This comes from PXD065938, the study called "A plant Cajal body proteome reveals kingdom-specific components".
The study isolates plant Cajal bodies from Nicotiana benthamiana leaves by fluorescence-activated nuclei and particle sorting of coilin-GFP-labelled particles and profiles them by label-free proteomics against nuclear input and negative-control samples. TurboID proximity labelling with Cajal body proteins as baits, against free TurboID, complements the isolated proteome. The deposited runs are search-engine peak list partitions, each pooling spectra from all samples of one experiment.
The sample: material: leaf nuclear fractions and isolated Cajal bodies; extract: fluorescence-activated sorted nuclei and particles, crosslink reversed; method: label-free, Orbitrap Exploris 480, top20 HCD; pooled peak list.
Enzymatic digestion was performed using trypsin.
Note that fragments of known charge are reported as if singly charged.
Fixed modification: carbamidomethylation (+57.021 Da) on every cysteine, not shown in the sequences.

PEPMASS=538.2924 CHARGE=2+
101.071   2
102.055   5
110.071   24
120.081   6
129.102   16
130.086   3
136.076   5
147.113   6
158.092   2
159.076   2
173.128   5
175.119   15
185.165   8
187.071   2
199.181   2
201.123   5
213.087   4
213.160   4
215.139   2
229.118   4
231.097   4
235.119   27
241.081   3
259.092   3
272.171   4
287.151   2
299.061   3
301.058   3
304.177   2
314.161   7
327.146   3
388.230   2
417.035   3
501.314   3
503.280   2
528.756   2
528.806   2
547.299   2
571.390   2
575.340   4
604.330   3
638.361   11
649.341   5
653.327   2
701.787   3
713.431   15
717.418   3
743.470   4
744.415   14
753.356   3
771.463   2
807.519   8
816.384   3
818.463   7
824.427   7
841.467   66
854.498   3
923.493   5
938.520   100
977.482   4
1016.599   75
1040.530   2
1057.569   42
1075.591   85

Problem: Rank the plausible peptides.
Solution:
1) HPPGWIAAAR, 99%

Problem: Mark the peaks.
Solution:
m/z 938.520: y9
m/z 841.467: y8
m/z 235.119: b2
m/z 110.071: imm. H
m/z 175.119: y1
m/z 744.415: y7
m/z 314.161: b3-H2O
m/z 501.314: y5
m/z 158.092: y1-NH3
m/z 304.177: a3
m/z 388.230: y4

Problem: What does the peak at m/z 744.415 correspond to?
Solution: m/z 744.415 is due to y7, that is, the last 7 residues (GWIAAAR), charge 1+.

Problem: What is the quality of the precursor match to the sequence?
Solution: Error in ppm: -1.9 (calculated m/z 538.2934).

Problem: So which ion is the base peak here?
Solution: The m/z 938.520 peak is y9, meaning the last 9 residues (PPGWIAAAR), charge 1+.

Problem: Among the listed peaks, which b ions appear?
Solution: b2.